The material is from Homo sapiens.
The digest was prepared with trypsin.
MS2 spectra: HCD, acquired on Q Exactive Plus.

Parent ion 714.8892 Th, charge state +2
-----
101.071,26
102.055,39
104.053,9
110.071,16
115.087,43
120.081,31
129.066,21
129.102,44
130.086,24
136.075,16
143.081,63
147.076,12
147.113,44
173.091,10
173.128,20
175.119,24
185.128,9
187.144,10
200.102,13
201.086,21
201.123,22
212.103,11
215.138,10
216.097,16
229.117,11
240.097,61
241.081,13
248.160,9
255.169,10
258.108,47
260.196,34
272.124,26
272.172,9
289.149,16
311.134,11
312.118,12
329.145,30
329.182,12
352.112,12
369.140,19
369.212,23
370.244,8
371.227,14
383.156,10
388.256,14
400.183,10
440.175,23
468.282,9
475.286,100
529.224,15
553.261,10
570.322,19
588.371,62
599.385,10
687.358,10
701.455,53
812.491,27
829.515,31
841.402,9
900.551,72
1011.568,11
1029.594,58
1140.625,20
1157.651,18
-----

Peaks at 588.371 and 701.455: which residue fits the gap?
Observed difference: 113.084. Matching residue: leucine or isoleucine (L/I). Residue mass: 113.084.

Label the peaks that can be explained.
y1 +K (147.113), y2 +L (260.196), y3 +Q (388.256), y4 +S (475.286), y5 +L (588.371), y6 +L (701.455), y7 +Q (829.515), y8 +A (900.551), y9 +E (1029.594), y10 +Q (1157.651), b2 +AA (143.081), b3 +E (272.124), b4 +Q (400.183), b5 +E (529.224), b8 +AQL (841.402), y1-18 (129.102), y1-17 (130.086), y3-18 (370.244), y3-17 (371.227), y7-17 (812.491), y10-17 (1140.625), y10-18^2 (570.322), b4-17 (383.156), a2 (115.087), int. AE-28 (173.091), int. LS-28 (173.128), int. AQ (200.102), int. AE (201.086), int. LS (201.123), int. SQ (216.097), int. EQ-18 (240.097), int. EQ (258.108), int. AEQ-18 (311.134), int. AEQ (329.145), int. LSQ (329.182), Imm-Q (101.071), Imm-E (102.055)

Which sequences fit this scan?
AAEQEAQLLSQLK
Chance of being right: 99%

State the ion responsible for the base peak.
m/z 475.286 is assigned as y4, that is, the last 4 residues (SQLK), charge 1+.

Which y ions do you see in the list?
y1, y2, y3, y4, y5, y6, y7, y8, y9 and y10.